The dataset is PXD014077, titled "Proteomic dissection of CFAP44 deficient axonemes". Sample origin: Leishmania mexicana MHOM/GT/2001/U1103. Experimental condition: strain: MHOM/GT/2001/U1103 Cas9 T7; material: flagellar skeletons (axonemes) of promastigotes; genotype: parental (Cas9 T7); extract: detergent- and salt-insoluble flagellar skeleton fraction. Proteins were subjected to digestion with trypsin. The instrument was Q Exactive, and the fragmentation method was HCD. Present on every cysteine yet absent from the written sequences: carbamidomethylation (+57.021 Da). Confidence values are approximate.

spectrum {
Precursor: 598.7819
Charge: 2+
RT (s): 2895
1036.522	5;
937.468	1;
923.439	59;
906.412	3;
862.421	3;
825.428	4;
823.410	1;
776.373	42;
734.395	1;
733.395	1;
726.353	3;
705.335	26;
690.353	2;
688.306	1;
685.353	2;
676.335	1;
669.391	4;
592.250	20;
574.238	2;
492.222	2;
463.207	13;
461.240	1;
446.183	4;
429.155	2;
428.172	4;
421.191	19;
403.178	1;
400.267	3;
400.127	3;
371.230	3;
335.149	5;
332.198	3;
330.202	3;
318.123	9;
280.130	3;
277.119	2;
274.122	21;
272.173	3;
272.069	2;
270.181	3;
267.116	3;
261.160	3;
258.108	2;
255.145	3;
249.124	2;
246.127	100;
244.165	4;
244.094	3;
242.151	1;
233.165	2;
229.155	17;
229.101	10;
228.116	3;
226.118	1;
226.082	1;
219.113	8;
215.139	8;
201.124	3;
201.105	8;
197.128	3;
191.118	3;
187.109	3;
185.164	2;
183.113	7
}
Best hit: CLFAIEQCR
Est. probability: 99%
Not ruled out: none
PTMs: only the fixed ones
Monoisotopic mass: 1195.5478 Da
Error: +1.2 ppm
Share of listed intensity explained: 72%
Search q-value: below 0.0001
Source protein: Uncharacterized protein (LMXM_33_4110, E9B5K6)
Protein positions: 550-558
Protein's organism: Leishmania mexicana
Order not fixed by the main ion series: C8-R9
Explained peaks: 246.127 = a2, 923.439 = y7, 776.373 = y6, 705.335 = y5, 274.122 = b2, 592.250 = y4, 421.191 = b3, 463.207 = y3, 318.123 = y2-17, 219.113 = int FA, 1036.522 = y8, 335.149 = y2, 446.183 = y3-17, 332.198 = int LFA, 906.412 = y7-17, 191.118 = int FA-28, 261.160 = int LF, 574.238 = y4-18, 258.108 = int EQ, 233.165 = int LF-28, 492.222 = b4, 461.240 = int FAIE, 688.306 = y5-17, 403.178 = b3-18